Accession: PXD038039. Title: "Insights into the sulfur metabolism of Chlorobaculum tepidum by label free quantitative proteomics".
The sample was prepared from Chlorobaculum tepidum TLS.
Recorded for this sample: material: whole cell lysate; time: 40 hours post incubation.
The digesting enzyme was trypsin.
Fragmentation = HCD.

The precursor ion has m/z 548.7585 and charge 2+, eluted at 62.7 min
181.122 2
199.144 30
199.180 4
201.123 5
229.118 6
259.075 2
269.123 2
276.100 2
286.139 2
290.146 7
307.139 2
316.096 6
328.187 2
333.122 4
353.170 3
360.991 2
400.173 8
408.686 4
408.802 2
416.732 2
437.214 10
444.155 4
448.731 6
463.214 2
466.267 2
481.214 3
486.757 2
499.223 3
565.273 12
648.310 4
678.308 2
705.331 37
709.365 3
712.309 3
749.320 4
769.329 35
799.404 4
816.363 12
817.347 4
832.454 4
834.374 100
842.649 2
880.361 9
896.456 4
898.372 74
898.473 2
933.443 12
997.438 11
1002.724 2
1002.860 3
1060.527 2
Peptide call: VVEGM(ox)QFDR - very high
Theoretical neutral mass: 1095.5019 Da; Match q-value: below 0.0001; Source protein: Chaperonin GroEL (groEL, Q8KF02); Residues: 189-197
Annotated peaks:
* 199.144 = b2
* 201.123 = internal-VE-CO
* 229.118 = internal-VE
* 276.100 = internal-M(ox)Q
* 286.139 = internal-VEG
* 290.146 = y2
* 328.187 = b3
* 333.122 = internal-GM(ox)Q
* 437.214 = y3
* 499.223 = y8 2+
* 565.273 = y4
* 648.310 = y5-CH4SO
* 705.331 = y6-CH4SO
* 712.309 = y5
* 769.329 = y6
* 834.374 = y7-CH4SO
* 880.361 = y7-H2O
* 898.372 = y7
* 933.443 = y8-CH4SO
* 997.438 = y8